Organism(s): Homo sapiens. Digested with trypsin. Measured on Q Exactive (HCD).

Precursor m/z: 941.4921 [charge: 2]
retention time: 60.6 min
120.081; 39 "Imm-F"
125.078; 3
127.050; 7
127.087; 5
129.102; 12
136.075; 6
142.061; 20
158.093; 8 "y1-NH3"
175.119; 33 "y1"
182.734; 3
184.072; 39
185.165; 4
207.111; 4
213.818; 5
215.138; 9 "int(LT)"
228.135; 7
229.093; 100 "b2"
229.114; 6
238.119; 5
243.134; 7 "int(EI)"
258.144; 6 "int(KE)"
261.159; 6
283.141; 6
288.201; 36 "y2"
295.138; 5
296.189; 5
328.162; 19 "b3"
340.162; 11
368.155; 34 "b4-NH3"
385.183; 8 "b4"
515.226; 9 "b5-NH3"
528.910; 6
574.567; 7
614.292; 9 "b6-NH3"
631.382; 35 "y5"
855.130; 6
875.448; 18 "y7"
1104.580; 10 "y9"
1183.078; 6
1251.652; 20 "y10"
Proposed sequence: [Carbamidomethyl]-GNVGFVFTKEDLTEIR
Match probability: 60%
Other candidates: anything else 40%